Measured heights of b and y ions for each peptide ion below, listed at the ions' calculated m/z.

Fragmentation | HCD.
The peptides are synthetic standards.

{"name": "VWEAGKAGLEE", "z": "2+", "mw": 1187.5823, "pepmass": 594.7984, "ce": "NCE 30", "ions": [[148.06,1400,"y1"],[277.10,300,"y2"],[286.15,7500,"b2"],[415.20,1500,"b3"],[486.23,400,"b4"],[518.25,300,"y5"],[545.26,700,"y10++"],[646.34,500,"y6"],[703.36,3301,"y7"],[774.40,6401,"y8"],[799.41,200,"b8"],[903.44,10000,"y9"],[912.49,300,"b9"],[1041.54,200,"b10"],[1089.52,800,"y10"]]}

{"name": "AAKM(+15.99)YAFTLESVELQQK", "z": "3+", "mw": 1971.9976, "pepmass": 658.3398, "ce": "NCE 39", "ions": [[143.08,1395,"b2"],[147.11,3838,"y1"],[271.18,2325,"b3"],[275.17,5933,"y2"],[326.66,814,"b6++"],[403.23,4070,"y3"],[418.21,1395,"b4"],[450.72,814,"b8++"],[507.26,465,"b9++"],[516.31,8486,"y4"],[581.28,3022,"b5"],[645.36,10000,"y5"],[652.31,4883,"b6"],[661.35,465,"y11++"],[729.35,349,"b13++"],[744.43,3721,"y6"],[799.38,2673,"b7"],[831.46,8140,"y7"],[900.43,3022,"b8"],[960.50,4651,"y8"],[1013.51,698,"b9"],[1073.58,698,"y9"],[1174.63,465,"y10"]]}

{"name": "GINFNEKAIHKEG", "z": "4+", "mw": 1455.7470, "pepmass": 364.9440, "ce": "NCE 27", "ions": [[171.11,2800,"b2"],[205.08,500,"y2"],[235.62,1600,"y4++"],[333.18,3999,"y3"],[391.54,2900,"y10+++"],[391.73,1500,"y7++"],[429.55,1700,"y11+++"],[456.25,2600,"y8++"],[470.24,5098,"y4"],[513.27,10000,"y9++"],[583.32,1700,"y5"],[586.81,6602,"y10++"],[654.36,2300,"y6"],[782.45,1100,"y7"],[911.49,600,"y8"]]}

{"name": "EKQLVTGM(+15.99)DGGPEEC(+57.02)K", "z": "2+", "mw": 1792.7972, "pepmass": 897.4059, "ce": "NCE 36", "ions": [[147.11,1236,"y1"],[258.14,5732,"b2"],[307.14,7866,"y2"],[386.20,8765,"b3"],[436.19,2472,"y3"],[499.29,2810,"b4"],[598.36,787,"b5"],[662.28,6519,"y5"],[719.30,3147,"y6"],[776.32,10000,"y7"],[891.35,3708,"y8"],[1095.41,2247,"y10"],[1196.46,4944,"y11"],[1295.52,2135,"y12"],[1408.61,787,"y13"]]}

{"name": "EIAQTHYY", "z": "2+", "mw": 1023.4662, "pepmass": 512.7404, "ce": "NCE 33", "ions": [[182.08,3899,"y1"],[243.13,2000,"b2"],[314.17,300,"b3"],[345.14,2000,"y2"],[356.16,500,"y5++"],[391.68,300,"y6++"],[482.20,5601,"y3"],[583.25,6499,"y4"],[680.34,500,"b6"],[711.31,2100,"y5"],[782.35,10000,"y6"],[895.43,400,"y7"]]}

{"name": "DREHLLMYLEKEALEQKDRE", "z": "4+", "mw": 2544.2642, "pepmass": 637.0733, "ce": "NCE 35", "ions": [[148.06,3000,"y1"],[269.62,2400,"b4++"],[272.14,200,"b2"],[304.16,1899,"y2"],[326.16,6899,"b5++"],[338.17,400,"y5++"],[382.71,6899,"b6++"],[401.18,500,"b3"],[402.70,100,"y6++"],[419.19,1500,"y3"],[448.23,2600,"b7++"],[459.24,200,"y7++"],[494.76,500,"y8++"],[496.59,400,"y12+++"],[529.76,1300,"b8++"],[538.24,10000,"b4"],[547.28,2300,"y4"],[550.95,600,"y13+++"],[559.28,1000,"y9++"],[586.30,400,"b9++"],[594.63,300,"y14+++"],[623.33,3101,"y10++"],[632.32,400,"y15+++"],[650.82,500,"b10++"],[651.32,5698,"b5"],[675.34,2500,"y5"],[687.85,2300,"y11++"],[744.39,2900,"y12++"],[764.40,2300,"b6"],[779.39,500,"b12++"],[804.38,2400,"y6"],[814.91,500,"b13++"],[825.92,3501,"y13++"],[891.44,3000,"y14++"],[895.45,1801,"b7"],[917.47,1300,"y7"],[947.98,1000,"y15++"],[988.51,2300,"y8"],[1058.51,600,"b8"],[1117.55,1700,"y9"],[1245.64,600,"y10"],[1300.64,200,"b10"],[1374.69,200,"y11"]]}

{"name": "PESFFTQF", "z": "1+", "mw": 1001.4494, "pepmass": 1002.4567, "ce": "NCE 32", "ions": [[227.10,5601,"b2"],[294.14,1300,"y2"],[314.13,10000,"b3"],[395.19,700,"y3"],[461.20,4500,"b4"],[608.27,2600,"b5"],[709.32,900,"b6"],[837.38,1100,"b7"]]}

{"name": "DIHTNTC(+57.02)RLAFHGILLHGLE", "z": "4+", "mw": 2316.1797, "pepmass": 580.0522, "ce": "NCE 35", "ions": [[148.06,10000,"y1"],[229.12,1406,"b2"],[261.14,2812,"y2"],[318.17,781,"y3"],[366.18,3906,"b3"],[455.22,3906,"y4"],[467.22,625,"b4"],[489.57,2969,"b12+++"],[494.78,1094,"y9++"],[499.73,625,"b8++"],[508.58,5781,"b13+++"],[545.96,1719,"y14+++"],[546.27,3594,"b14+++"],[556.27,1406,"b9++"],[568.31,1406,"y5"],[579.65,1406,"y15+++"],[583.97,4688,"b15+++"],[591.79,5156,"b10++"],[617.66,625,"y16+++"],[621.66,1562,"b16+++"],[651.34,3438,"y17+++"],[660.38,156,"y12++"],[665.32,3281,"b11++"],[667.35,781,"b17+++"],[681.39,1875,"y6"],[686.35,2031,"b18+++"],[697.03,2656,"y18+++"],[733.85,469,"b12++"],[762.36,2188,"b13++"],[794.48,469,"y7"],[818.44,1094,"y14++"],[818.90,1875,"b14++"],[851.50,1875,"y8"],[875.45,2031,"b15++"],[925.99,312,"y16++"],[931.99,1094,"b16++"],[976.51,312,"y17++"]]}

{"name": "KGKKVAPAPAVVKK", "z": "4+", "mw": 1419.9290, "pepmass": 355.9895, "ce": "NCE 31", "ions": [[147.11,1801,"y1"],[186.12,700,"b2"],[187.64,500,"y3++"],[237.18,500,"y4++"],[260.84,100,"b8+++"],[270.51,1600,"y8+++"],[271.19,200,"b5++"],[275.21,4299,"y2"],[293.19,500,"b9+++"],[306.71,900,"b6++"],[314.22,800,"b3"],[321.22,4299,"y6++"],[355.24,1200,"b7++"],[356.74,400,"y7++"],[374.28,4700,"y3"],[390.76,10000,"b8++"],[405.27,1801,"y8++"],[431.62,200,"y13+++"],[439.28,1801,"b9++"],[440.78,300,"y9++"],[442.31,500,"b4"],[473.34,3301,"y4"],[474.80,2100,"b10++"],[524.34,300,"b11++"],[541.38,200,"b5"],[544.38,2700,"y5"],[554.37,100,"y11++"],[612.42,1000,"b6"],[641.43,3899,"y6"],[709.47,300,"b7"],[712.47,800,"y7"],[780.51,900,"b8"],[809.52,200,"y8"]]}